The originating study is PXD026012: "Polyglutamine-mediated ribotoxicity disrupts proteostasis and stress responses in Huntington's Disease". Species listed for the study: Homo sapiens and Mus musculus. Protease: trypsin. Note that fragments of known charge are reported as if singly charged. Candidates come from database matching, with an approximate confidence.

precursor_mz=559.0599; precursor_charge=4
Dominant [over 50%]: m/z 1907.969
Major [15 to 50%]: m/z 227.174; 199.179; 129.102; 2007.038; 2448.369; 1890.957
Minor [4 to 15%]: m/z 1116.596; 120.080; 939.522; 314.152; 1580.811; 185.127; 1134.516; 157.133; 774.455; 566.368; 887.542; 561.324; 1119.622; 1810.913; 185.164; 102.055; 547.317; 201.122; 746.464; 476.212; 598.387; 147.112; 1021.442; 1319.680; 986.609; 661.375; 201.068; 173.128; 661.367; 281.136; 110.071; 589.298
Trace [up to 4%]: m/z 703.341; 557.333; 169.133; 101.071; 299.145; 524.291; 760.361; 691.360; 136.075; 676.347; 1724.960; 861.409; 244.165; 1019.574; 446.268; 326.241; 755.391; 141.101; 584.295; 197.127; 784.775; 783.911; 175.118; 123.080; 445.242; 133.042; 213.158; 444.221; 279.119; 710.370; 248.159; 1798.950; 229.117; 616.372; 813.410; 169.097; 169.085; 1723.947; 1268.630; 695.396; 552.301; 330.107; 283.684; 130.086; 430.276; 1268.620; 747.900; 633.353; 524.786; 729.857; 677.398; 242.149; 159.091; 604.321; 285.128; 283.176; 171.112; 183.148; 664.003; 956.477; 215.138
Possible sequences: no reliable match